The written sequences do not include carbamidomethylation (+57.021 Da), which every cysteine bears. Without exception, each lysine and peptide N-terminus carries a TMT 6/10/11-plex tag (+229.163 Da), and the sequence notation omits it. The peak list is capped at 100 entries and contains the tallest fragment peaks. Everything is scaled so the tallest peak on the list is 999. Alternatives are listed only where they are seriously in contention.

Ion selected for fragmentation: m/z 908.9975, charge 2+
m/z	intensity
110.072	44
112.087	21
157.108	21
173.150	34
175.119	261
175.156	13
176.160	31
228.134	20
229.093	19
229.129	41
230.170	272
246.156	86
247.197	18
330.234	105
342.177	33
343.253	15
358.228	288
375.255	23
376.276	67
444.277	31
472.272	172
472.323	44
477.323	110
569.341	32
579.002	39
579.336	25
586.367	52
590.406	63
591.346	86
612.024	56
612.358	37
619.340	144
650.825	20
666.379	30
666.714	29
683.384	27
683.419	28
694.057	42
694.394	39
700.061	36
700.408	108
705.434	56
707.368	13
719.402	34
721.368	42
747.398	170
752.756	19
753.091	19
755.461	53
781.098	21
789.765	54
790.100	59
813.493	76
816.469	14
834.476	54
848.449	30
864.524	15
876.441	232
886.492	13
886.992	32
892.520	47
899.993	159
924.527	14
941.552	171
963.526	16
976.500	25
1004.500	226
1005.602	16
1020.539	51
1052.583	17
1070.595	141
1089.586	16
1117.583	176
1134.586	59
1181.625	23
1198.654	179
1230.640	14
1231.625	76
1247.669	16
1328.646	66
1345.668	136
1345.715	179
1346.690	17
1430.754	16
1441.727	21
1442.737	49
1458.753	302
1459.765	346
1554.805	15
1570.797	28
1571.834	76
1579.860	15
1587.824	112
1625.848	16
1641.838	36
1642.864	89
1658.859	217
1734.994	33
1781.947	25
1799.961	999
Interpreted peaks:
* 175.119 = y1
* 246.156 = y2
* 472.323 = y4
* 586.367 = y5
* 700.408 = y6
* 813.493 = y7
* 941.552 = y8
* 1070.595 = y9
* 1198.654 = y10
* 1345.715 = y11
* 1459.765 = y12
* 358.228 = b1
* 472.272 = b2
* 619.340 = b3
* 747.398 = b4
* 876.441 = b5
* 1004.500 = b6
* 1117.583 = b7
* 1231.625 = b8
* 1345.668 = b9
* 1458.753 = b10
* 1571.834 = b11
* 1642.864 = b12
* 157.108 = y1-H2O
* 229.129 = y2-NH3
* 569.341 = y5-NH3
* 683.384 = y6-NH3
* 924.527 = y8-NH3
* 1052.583 = y9-H2O
* 1181.625 = y10-NH3
* 1442.737 = y12-NH3
* 1328.646 = b9-NH3
* 1441.727 = b10-NH3
* 1554.805 = b11-NH3
* 1625.848 = b12-NH3
* 330.234 = a1
* 444.277 = a2
* 591.346 = a3
* 719.402 = a4
* 848.449 = a5
* 976.500 = a6
* 1089.586 = a7
* 1430.754 = a10
* 899.993 = p-H2O++
* 228.134 = int(LN)
* 229.093 = int(NN)
* 342.177 = int(LNN)
* 112.087 = imm(R-NH3)
* 230.170 = whole tag
Top hit: QNFQEQLNNLIAR
ID confidence: very high
Alternatives: n/a
Modifications: only the fixed ones | Calculated mass: 1815.9794 Da | Error: +0.6 ppm | Share of listed intensity explained: 62% | Cleavages seen: 12 of 12 | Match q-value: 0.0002 | Observed mass: 1815.980 Da

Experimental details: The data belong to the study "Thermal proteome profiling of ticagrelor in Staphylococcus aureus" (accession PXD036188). The sample material stems from Staphylococcus aureus. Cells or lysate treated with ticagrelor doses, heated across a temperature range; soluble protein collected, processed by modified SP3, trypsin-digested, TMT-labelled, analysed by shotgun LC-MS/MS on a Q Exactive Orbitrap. The sample: tmt mix: ticagrelor doses and temperatures (2D thermal proteome profiling). Enzyme used for proteolysis: trypsin. The mass spectrometer used for acquisition was Q Exactive.